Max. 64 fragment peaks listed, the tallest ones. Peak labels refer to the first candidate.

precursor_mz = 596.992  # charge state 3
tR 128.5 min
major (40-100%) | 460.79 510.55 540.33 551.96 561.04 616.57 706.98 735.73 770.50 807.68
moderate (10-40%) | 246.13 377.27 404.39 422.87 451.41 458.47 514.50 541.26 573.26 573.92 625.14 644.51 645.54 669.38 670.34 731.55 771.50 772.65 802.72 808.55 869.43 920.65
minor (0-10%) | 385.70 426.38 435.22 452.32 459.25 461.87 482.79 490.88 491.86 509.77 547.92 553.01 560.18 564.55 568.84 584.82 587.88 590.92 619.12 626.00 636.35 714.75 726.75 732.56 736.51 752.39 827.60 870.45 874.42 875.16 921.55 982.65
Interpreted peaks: y2 (246.13) | y3 (377.27) | y6++ (385.70) | y7-H2O++ (426.38) | y7++ (435.22) | b5++ (460.79) | y8-H2O++ (482.79) | b6++ (510.55) | y4 (540.33) | y4 isotope (541.26) | b7-H2O++ (551.96) | b7++ (561.04) | y9++ (573.26) | b8-H2O++ or a3 (616.57) | b3 (644.51) | b3 isotope (645.54) | y5 (669.38) | y5 isotope (670.34) | b9++ (706.98) | y6-H2O (752.39) | y6 (770.50) | y6 isotope (771.50) | b10++ (772.65) | y7 (869.43) | y7 isotope (870.45) | b5 (920.65) | b5 isotope (921.55) | y8 (982.65)
What it could be:
- [TMTpro]-EPIYIVTEYMAR: very strong
Mods: a TMTpro tag on the N-terminus | Chemical formula: C76[13C]7H130N16[15N]2O23S | Calculated monoisotopic mass: 1787.9452 Da | Intensity explained: 68% | Taxon: Homo sapiens | Order not fixed by the main ion series: E1-I3, A11-R12

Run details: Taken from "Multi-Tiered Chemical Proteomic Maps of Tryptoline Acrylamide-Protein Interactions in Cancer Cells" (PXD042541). The sample was sourced from Homo sapiens. The study maps protein targets of stereochemically defined, alkyne-tagged tryptoline acrylamide electrophiles (stereoprobes) in human cancer cells. It combines protein-directed and cysteine-directed activity-based protein profiling of compound-treated cells. Each run appears to combine several compound treatments in one multiplexed sample. Experimental condition: strain: Ramos; material: cells. Protein digestion was performed with trypsin. Fragmentation was done with CID. Fragment m/z values are accurate only to about 0.5.